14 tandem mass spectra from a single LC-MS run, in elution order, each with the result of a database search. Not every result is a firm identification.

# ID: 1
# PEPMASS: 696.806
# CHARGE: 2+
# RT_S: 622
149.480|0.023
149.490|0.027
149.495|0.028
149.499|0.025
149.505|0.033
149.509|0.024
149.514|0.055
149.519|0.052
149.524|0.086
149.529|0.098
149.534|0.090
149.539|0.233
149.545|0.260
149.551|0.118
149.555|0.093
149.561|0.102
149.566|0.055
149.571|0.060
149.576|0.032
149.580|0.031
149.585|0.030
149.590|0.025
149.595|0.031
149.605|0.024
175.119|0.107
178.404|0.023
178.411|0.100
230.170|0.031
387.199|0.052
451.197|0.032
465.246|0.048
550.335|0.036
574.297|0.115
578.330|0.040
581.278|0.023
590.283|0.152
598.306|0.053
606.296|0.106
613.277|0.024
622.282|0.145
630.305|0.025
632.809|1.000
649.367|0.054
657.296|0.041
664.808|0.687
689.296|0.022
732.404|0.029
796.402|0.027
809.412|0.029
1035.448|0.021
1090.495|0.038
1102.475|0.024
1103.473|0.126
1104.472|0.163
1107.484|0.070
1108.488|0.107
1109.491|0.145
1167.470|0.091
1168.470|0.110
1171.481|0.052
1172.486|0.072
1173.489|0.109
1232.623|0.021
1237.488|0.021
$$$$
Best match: (tmtpro)-C(cam)IAM(ox)C(cam)M(ox)DR
Match probability: 90%
From protein: Mitochondrial import inner membrane translocase subunit Tim13 (TIMM13, Q9Y5L4)
Species: Homo sapiens
Fragment assignments: 175.119 y1; 465.246 b1; 550.335 a2; 578.330 b2; 649.367 b3; 664.808 precursor-CH4SO 2+; 732.404 b4-CH4SO; 796.402 b4; 1103.473 b6; 1104.472 b6 isotope

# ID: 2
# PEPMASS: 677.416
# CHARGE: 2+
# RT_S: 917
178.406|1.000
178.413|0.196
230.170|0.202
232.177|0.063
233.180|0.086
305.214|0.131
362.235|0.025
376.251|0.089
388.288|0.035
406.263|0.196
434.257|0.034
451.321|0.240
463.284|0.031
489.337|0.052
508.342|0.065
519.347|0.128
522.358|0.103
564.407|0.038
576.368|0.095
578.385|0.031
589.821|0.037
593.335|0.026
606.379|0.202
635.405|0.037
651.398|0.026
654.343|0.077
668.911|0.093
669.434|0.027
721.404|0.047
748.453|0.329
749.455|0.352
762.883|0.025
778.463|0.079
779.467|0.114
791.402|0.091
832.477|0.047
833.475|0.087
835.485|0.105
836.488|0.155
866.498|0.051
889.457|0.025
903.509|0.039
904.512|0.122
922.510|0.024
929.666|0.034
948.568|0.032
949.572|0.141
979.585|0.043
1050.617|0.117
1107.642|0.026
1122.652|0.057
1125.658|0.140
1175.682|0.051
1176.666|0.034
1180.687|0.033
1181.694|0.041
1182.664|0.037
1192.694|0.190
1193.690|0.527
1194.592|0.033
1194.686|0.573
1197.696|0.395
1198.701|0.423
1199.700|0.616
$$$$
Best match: (tmtpro)-TLSPEAK(tmtpro)
Match probability: 98%
From protein: RAC-beta serine/threonine-protein kinase (AKT2, P31751)
Species: Homo sapiens
Fragment assignments: 305.214 cleaved tag; 406.263 b1; 451.321 y1; 519.347 b2; 522.358 y2; 578.385 a3; 606.379 b3; 651.398 y3; 748.453 y4; 832.477 b5; 835.485 y5; 903.509 b6; 948.568 y6

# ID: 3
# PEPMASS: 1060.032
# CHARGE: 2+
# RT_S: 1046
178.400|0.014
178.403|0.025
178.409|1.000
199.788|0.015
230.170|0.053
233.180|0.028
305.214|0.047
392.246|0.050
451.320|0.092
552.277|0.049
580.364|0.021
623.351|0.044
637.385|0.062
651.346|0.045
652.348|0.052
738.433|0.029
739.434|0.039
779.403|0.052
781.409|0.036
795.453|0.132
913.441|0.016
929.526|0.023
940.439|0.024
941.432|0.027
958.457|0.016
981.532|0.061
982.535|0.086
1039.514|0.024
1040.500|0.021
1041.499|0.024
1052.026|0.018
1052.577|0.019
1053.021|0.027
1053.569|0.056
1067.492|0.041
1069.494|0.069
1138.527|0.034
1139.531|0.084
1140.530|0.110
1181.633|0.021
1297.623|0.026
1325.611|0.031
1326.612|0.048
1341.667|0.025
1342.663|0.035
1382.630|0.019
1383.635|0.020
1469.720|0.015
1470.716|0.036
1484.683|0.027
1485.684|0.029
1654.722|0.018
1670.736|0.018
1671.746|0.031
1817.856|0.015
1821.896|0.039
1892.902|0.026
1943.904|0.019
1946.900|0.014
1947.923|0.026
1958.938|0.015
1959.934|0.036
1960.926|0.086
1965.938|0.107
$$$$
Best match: (tmtpro)-SC(cam)VQC(cam)QAWGTGEK(tmtpro)
Match probability: 99%
From protein: Integrin beta-4 (ITGB4, P16144)
Species: Homo sapiens
Fragment assignments: 305.214 cleaved tag; 392.246 b1; 451.320 y1; 552.277 b2; 580.364 y2; 623.351 a3; 637.385 y3; 651.346 b3; 738.433 y4; 779.403 b4; 795.453 y5; 981.532 y6; 1052.577 y7; 1067.492 b6; 1138.527 b7

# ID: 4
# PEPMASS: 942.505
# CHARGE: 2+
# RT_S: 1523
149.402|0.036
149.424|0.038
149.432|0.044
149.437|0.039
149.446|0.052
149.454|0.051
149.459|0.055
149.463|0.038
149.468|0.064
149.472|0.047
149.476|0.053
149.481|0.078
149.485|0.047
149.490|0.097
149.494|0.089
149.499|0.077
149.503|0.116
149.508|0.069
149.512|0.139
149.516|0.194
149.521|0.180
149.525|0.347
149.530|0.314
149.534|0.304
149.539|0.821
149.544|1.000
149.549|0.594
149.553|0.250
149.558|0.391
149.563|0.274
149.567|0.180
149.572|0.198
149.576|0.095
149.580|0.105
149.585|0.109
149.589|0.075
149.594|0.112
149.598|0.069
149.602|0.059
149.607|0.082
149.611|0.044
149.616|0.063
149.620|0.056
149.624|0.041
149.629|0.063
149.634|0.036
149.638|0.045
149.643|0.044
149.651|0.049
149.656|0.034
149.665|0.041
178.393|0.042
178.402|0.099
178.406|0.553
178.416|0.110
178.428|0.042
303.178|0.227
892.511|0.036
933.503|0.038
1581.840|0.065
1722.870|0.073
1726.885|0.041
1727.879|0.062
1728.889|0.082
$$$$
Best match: (tmtpro)-SGSGISVISSTSVDQR
Match probability: 60%
Fragment assignments: 303.178 y2; 892.511 b7; 933.503 precursor-H2O 2+; 1581.840 b14

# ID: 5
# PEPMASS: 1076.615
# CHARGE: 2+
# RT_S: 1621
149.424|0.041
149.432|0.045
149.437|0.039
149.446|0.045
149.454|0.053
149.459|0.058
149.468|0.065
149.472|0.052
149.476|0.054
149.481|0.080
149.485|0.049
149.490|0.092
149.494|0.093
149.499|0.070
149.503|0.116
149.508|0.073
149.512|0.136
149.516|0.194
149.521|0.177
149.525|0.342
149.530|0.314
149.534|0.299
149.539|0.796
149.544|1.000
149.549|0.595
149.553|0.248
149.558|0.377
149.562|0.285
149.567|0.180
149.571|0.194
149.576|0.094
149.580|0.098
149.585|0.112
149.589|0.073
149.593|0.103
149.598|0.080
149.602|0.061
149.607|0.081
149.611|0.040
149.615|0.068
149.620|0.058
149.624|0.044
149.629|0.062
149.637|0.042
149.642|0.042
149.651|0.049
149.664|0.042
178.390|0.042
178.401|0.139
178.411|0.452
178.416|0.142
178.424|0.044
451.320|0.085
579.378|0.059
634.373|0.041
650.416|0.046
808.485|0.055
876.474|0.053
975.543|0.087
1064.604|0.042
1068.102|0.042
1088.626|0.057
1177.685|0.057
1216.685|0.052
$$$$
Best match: (tmtpro)-TVEQNVLQQSAAQK(tmtpro)
Match probability: 90%
From protein: Ubiquitin carboxyl-terminal hydrolase 25 (USP25, Q9UHP3)
Species: Homo sapiens
Fragment assignments: 451.320 y1; 579.378 y2; 634.373 b3; 650.416 y3; 808.485 y5; 876.474 b5; 975.543 b6; 1064.604 y7; 1068.102 precursor-NH3 2+; 1088.626 b7; 1177.685 y8; 1216.685 b8

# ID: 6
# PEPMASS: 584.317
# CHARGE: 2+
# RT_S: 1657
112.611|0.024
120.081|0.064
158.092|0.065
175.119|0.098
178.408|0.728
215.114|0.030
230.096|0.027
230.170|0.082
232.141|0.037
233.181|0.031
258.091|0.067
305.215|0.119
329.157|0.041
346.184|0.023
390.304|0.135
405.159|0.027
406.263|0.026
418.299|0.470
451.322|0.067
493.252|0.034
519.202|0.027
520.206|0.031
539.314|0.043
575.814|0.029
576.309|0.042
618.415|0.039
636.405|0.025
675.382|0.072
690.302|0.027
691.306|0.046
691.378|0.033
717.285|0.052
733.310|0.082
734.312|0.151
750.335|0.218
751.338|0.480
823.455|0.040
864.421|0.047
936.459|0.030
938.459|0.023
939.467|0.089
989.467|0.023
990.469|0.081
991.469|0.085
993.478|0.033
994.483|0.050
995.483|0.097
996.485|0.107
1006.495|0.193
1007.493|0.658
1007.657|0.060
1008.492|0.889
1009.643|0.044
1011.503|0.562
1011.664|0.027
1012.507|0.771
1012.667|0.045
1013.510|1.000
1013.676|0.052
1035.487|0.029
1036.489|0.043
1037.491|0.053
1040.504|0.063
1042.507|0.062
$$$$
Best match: (tmtpro)-LPC(cam)FNGR
Match probability: 95%
Fragment assignments: 120.081 Imm-F; 158.092 y1-NH3; 175.119 y1; 215.114 y2-NH3; 232.141 y2; 305.215 cleaved tag; 329.157 y3-NH3; 346.184 y3; 390.304 a1; 418.299 b1; 493.252 y4; 675.382 b3; 733.310 y6-NH3; 750.335 y6

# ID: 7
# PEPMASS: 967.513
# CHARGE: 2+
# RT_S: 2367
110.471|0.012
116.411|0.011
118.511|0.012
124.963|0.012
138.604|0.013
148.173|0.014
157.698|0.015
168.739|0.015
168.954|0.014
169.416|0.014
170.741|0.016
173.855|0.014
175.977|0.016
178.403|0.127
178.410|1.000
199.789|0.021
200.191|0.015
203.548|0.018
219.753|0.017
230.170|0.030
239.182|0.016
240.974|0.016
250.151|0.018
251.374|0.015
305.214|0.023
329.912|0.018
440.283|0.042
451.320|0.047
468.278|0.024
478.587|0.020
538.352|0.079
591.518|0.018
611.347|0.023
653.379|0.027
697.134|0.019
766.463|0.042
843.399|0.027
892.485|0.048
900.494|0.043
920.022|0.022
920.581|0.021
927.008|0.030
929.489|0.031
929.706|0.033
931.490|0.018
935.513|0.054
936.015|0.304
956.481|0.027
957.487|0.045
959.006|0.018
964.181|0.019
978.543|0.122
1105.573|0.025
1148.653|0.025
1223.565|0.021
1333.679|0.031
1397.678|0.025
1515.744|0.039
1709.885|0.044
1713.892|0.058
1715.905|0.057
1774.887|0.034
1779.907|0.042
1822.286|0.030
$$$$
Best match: (tmtpro)-YGNM(ox)GLPDIDSK(tmtpro)
Match probability: 99%
From protein: Protein unc-93 homolog B1 (UNC93B1, Q9H1C4)
Species: Homo sapiens
Fragment assignments: 305.214 cleaved tag; 440.283 a1; 451.320 y1; 468.278 b1; 538.352 y2; 611.347 a3; 653.379 y3; 766.463 y4; 843.399 b5; 892.485 b6-CH4SO; 935.513 precursor-CH4SO 2+; 956.481 b6; 959.006 precursor-NH3 2+; 978.543 y6; 1148.653 y8

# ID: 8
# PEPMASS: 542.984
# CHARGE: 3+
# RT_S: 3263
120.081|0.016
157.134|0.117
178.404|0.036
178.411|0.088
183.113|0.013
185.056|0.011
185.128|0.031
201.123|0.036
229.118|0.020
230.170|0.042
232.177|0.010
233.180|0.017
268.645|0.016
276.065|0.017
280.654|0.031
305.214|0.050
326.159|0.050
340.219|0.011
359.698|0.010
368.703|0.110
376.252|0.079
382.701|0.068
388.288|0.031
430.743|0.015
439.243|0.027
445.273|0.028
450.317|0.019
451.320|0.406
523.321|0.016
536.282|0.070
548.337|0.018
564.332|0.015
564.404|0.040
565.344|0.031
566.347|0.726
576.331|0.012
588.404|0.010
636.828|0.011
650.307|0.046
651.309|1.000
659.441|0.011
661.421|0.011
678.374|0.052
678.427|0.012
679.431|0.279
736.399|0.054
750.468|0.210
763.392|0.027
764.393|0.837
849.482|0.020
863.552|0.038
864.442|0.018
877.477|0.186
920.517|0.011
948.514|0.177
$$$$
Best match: (tmtpro)-AC(cam)DILAIDK(tmtpro)
Match probability: 99%
From protein: DNA fragmentation factor subunit alpha (DFFA, O00273)
Species: Homo sapiens
Fragment assignments: 157.134 internal LA-CO; 185.128 internal LA; 201.123 internal DI-CO; 229.118 internal DI; 276.065 internal C(cam)D; 305.214 cleaved tag; 340.219 y3 2+; 376.252 b1; 451.320 y1; 536.282 b2; 548.337 y2-H2O; 566.347 y2; 651.309 b3; 661.421 y3-H2O; 679.431 y3; 736.399 a4; 750.468 y4; 764.393 b4; 849.482 a5; 863.552 y5; 877.477 b5; 920.517 a6; 948.514 b6

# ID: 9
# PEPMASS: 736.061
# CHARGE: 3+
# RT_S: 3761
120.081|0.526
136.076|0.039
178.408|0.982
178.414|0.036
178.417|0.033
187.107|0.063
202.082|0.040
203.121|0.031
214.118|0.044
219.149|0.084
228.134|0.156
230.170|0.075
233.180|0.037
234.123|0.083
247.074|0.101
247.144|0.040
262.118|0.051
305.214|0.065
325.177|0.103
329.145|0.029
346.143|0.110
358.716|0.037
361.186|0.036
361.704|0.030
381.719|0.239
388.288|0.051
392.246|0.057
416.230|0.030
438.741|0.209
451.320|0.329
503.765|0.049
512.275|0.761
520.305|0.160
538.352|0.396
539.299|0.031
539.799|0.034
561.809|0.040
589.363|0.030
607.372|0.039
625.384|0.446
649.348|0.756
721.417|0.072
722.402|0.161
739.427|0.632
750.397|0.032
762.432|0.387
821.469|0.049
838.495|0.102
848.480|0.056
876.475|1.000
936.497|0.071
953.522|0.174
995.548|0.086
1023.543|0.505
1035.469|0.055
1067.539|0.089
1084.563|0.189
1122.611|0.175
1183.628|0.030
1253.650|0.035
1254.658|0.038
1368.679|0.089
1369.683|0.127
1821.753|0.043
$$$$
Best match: (tmtpro)-SQELNFVMDVNSSK(tmtpro)
Match probability: 99%
From protein: Ankyrin repeat and KH domain-containing protein 1 (ANKHD1, Q8IWZ3)
Species: Homo sapiens
Fragment assignments: 120.081 Imm-F; 202.082 internal NS; 214.118 internal VN; 219.149 internal FV-CO; 228.134 internal LN; 234.123 internal NF-CO; 247.074 internal MD; 247.144 internal FV; 262.118 internal NF; 305.214 cleaved tag; 329.145 internal DVN; 346.143 internal VMD; 361.186 internal NFV; 361.704 y4-NH3 2+; 392.246 b1; 451.320 y1; 520.305 b2; 538.352 y2; 607.372 y3-H2O; 625.384 y3; 649.348 b3; 721.417 y4-H2O; 722.402 y4-NH3; 739.427 y4; 762.432 b4; 821.469 y5-NH3; 838.495 y5; 848.480 a5; 876.475 b5; 936.497 y6-NH3; 953.522 y6; 995.548 a6; 1023.543 b6; 1067.539 y7-NH3; 1084.563 y7; 1122.611 b7; 1183.628 y8; 1253.650 b8; 1254.658 b8 isotope; 1368.679 b9; 1369.683 b9 isotope

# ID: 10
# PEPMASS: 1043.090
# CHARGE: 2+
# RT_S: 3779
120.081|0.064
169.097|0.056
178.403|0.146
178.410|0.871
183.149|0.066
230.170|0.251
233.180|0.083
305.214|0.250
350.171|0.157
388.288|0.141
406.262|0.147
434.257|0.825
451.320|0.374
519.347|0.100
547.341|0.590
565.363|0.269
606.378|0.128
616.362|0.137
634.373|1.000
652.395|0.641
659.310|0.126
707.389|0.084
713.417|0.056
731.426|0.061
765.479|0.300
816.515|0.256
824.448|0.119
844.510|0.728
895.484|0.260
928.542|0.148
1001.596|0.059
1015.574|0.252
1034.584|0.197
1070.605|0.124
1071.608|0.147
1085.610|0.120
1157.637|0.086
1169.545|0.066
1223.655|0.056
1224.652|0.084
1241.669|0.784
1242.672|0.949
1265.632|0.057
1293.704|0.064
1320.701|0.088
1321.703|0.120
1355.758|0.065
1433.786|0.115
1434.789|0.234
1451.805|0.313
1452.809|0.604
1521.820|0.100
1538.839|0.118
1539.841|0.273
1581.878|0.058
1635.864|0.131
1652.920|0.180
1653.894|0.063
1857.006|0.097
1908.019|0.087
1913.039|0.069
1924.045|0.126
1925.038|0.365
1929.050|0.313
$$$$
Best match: (tmtpro)-ELSPLPESYLSNK(tmtpro)
Match probability: 99%
From protein: Acyl-coenzyme A diphosphatase FITM2 (FITM2, Q8N6M3)
Species: Homo sapiens
Fragment assignments: 305.214 cleaved tag; 406.262 a1; 434.257 b1; 451.320 y1; 519.347 a2; 547.341 b2; 565.363 y2; 606.378 a3; 616.362 b3-H2O; 634.373 b3; 652.395 y3; 713.417 b4-H2O; 731.426 b4; 765.479 y4; 816.515 a5; 844.510 b5; 928.542 y5; 1015.574 y6; 1034.584 precursor-NH3 2+; 1070.605 b7; 1071.608 b7 isotope; 1157.637 b8; 1223.655 y8-H2O; 1224.652 y8-NH3; 1241.669 y8; 1242.672 y8 isotope; 1320.701 b9; 1321.703 b9 isotope; 1433.786 b10; 1434.789 y10-NH3; 1451.805 y10; 1521.820 y11-NH3; 1538.839 y11

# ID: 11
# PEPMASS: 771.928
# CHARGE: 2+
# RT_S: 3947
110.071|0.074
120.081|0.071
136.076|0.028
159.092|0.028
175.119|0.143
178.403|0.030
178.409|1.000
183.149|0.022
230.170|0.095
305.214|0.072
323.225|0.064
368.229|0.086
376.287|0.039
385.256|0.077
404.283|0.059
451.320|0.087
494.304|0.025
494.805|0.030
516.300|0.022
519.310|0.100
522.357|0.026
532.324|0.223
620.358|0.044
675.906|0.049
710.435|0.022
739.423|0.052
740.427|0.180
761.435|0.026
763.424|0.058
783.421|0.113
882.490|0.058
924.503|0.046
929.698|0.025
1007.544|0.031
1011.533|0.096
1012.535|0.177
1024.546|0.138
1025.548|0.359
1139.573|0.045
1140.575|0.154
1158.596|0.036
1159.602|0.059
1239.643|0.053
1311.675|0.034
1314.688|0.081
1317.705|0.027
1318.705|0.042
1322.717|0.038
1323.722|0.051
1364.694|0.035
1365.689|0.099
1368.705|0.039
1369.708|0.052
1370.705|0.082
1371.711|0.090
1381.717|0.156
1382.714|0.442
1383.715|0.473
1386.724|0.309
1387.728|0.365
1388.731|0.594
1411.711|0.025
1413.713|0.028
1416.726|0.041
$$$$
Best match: (tmtpro)-VDTYVEFPLR
Match probability: 99%
From protein: Ubiquitin carboxyl-terminal hydrolase 3 (USP3, Q9Y6I4)
Species: Homo sapiens
Fragment assignments: 120.081 Imm-F; 136.076 Imm-Y; 175.119 y1; 305.214 cleaved tag; 368.229 y3-NH3; 376.287 a1; 385.256 y3; 404.283 b1; 519.310 b2; 532.324 y4; 620.358 b3; 783.421 b4; 882.490 b5; 1011.533 b6; 1024.546 y8; 1139.573 y9; 1158.596 b7

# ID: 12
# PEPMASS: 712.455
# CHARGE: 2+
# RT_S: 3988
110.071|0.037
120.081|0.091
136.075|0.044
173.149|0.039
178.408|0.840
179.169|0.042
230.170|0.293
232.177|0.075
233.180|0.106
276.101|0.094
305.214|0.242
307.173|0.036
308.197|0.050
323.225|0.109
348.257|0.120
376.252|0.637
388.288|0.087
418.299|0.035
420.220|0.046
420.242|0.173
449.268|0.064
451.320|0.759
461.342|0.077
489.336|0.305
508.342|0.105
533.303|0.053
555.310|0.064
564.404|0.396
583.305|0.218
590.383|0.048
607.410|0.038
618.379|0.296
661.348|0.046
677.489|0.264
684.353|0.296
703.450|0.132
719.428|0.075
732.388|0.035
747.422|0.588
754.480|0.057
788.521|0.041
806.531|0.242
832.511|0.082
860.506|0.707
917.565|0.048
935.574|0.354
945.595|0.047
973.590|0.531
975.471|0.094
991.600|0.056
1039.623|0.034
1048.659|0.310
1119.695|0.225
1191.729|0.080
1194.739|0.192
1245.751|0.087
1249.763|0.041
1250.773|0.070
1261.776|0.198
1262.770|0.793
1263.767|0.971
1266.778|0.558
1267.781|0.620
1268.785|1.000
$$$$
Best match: (tmtpro)-AIEELLK(tmtpro)
Match probability: 50%
Close rivals: (tmtpro)-ALEELLK(tmtpro), 50%
Fragment assignments (best match): 305.214 cleaved tag; 348.257 a1; 376.252 b1; 451.320 y1; 461.342 a2; 489.336 b2; 564.404 y2; 590.383 a3; 618.379 b3; 677.489 y3; 703.450 precursor-H2O 2+; 719.428 a4; 747.422 b4; 788.521 y4-H2O; 806.531 y4; 832.511 a5; 860.506 b5; 917.565 y5-H2O; 935.574 y5; 945.595 a6; 973.590 b6; 1048.659 y6

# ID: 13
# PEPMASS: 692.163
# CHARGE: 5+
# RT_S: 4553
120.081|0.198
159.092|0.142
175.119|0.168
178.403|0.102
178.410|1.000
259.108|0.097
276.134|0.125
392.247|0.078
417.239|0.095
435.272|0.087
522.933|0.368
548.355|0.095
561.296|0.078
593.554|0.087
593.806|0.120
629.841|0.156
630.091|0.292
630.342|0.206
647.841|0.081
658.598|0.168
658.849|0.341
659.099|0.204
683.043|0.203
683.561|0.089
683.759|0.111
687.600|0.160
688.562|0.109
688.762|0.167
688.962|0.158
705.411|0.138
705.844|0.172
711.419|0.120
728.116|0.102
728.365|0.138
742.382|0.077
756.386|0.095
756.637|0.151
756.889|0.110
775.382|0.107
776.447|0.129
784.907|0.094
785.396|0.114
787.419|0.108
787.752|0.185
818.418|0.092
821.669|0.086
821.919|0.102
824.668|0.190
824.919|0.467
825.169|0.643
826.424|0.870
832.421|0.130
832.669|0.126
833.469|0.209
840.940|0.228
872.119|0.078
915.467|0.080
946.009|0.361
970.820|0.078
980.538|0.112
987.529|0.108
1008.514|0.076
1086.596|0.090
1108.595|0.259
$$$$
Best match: (tmtpro)-SFGTEDRPTDRPIPPRDEVFEYIIFR
Match probability: 99%
From protein: Protein LSM14 homolog A (LSM14A, Q8ND56)
Species: Homo sapiens
Fragment assignments: 120.081 Imm-F; 175.119 y1; 392.247 b1; 435.272 y3; 522.933 b11 3+; 548.355 y4; 683.043 y16 3+; 688.562 precursor-H2O 5+; 688.762 precursor-NH3 5+; 688.962 precursor-NH3 5+ isotope; 705.844 b10 2+; 711.419 y5; 775.382 b11-NH3 2+; 787.419 y19 3+; 787.752 y19 3+ isotope; 826.424 b5; 832.421 b12 2+; 840.940 y13 2+; 946.009 y15 2+; 987.529 y7; 1086.596 y8

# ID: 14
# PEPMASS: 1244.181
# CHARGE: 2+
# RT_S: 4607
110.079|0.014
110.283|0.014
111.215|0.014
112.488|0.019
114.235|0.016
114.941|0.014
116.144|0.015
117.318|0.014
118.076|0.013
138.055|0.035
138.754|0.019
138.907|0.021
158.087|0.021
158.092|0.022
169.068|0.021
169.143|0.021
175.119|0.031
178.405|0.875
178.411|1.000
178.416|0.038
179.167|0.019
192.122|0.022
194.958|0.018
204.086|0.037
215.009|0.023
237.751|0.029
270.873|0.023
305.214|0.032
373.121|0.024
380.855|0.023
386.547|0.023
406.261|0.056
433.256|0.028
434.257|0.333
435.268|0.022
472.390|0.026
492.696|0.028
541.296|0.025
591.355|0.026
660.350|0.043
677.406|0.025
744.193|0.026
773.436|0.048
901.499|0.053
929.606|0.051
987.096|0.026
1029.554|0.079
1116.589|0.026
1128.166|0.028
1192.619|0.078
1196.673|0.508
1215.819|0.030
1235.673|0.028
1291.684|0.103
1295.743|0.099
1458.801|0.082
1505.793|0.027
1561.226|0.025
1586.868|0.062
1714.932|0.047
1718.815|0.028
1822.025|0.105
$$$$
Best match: (tmtpro)-EPELQQYVPQLQNNTILR
Match probability: 90%
From protein: Eukaryotic translation initiation factor 3 subunit A (EIF3A, Q14152)
Species: Homo sapiens
Fragment assignments: 158.092 y1-NH3; 175.119 y1; 305.214 cleaved tag; 406.261 a1; 434.257 b1; 660.350 b3; 773.436 b4; 901.499 b5; 1029.554 b6; 1192.619 b7; 1196.673 y10; 1235.673 precursor-NH3 2+; 1291.684 b8; 1295.743 y11; 1458.801 y12; 1586.868 y13; 1714.932 y14

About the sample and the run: Source organism: Homo sapiens. Enzymatic digestion was performed using trypsin. Instrument used: Orbitrap Fusion Lumos. Fragmentation used: HCD.